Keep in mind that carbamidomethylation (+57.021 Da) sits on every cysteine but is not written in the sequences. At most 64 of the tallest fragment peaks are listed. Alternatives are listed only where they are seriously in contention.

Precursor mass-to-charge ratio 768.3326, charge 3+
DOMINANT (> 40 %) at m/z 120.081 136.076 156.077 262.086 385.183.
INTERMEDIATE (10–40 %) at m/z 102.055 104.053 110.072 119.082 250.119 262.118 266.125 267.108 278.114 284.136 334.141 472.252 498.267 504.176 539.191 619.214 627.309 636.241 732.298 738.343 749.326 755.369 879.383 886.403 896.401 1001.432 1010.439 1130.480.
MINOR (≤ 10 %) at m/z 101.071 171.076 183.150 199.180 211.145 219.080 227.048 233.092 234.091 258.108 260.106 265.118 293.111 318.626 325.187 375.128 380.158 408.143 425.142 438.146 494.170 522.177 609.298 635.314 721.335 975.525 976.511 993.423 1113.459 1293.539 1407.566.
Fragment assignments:
- 156.077: y1 +H
- 284.136: y2 +Q
- 385.183: y3 +T
- 498.267: y4 +I
- 627.309: y5 +E
- 755.369: y6 +Q
- 886.403: y7 +M
- 1001.432: y8 +D
- 1130.480: y9 +E
- 1293.539: y10 +Y
- 1407.566: y11 +N
- 262.086: b2 +TC
- 425.142: b3 +Y
- 539.191: b4 +N
- 636.241: b5 +P
- 749.326: b6 +L
- 896.401: b7 +F
- 1010.439: b8 +N
- 266.125: y2-H2O
- 267.108: y2-NH3
- 609.298: y5-H2O
- 738.343: y6-NH3
- 1113.459: y9-NH3
- 619.214: b5-NH3
- 732.298: b6-NH3
- 993.423: b8-NH3
- 234.091: a2
- 721.335: a6
- 183.150: int. PL-CO
- 211.145: int. PL
- 250.119: int. YN-CO
- 258.108: int. QE
- 260.106: int. MQ
- 262.118: int. FN
- 265.118: int. YE-CO
- 278.114: int. YN
- 293.111: int. YE
- 325.187: int. NPL
- 408.143: int. YED
- 438.146: int. CYN
- 472.252: int. NPLF
- 504.176: int. EDMQ
- 635.314: int. PLFNY
- 101.071: immonium Q
- 102.055: immonium E
- 104.053: immonium M
- 110.072: immonium H
- 120.081: immonium F
- 136.076: immonium Y
Plausible peptides:
* TCYNPLFNYEDMQEITQH - high
PTMs: only the fixed ones
Monoisotopic mass: 2301.9671 Da
Backbone bonds with an ion: 16 of 17
Order taken from the database: T1-C2

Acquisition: Sample source (organism): Homo sapiens. The sample: material: breast tumour tissue (FFPE) spiked with super-SILAC mix. Frag. method: HCD.